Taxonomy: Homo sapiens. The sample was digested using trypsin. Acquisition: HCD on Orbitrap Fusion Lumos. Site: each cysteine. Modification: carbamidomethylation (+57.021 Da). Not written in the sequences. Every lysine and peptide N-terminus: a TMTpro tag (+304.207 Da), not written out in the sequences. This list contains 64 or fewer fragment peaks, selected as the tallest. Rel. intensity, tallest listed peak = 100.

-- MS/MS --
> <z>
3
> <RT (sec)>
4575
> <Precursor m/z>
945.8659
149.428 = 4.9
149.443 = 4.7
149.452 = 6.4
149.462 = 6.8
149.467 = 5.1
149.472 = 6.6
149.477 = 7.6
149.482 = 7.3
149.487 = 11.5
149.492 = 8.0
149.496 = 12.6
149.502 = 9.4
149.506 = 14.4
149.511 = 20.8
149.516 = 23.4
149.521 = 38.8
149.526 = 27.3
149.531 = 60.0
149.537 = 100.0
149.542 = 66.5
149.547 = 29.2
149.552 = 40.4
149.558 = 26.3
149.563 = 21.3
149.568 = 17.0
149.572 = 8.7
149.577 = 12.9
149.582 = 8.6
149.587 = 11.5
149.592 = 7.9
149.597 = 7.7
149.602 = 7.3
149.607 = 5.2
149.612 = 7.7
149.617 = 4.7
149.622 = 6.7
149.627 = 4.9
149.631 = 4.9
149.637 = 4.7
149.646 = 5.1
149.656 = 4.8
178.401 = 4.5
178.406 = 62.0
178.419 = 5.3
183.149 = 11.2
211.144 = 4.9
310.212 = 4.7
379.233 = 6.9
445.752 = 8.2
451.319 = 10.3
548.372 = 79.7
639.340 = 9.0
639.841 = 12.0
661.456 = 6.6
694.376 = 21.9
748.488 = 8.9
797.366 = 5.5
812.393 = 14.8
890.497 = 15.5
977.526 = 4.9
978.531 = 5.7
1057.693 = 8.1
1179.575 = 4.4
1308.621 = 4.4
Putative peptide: EIM[+15.9949]PVSTQACVIEPIVSIPK
Estimated confidence: very likely, 90%
Competing matches: n/a
Formula: C114[13C]14H217N25[15N]4O37S2 | Explained intensity: 16% | Cleavages seen: 8 of 19
Peaks accounted for:
m/z 451.32: y1
m/z 548.37: y2
m/z 661.46: y3
m/z 694.38: b3
m/z 748.49: y4
m/z 890.50: b5
m/z 977.53: b6
m/z 978.53: b6 isotope
m/z 1057.69: y7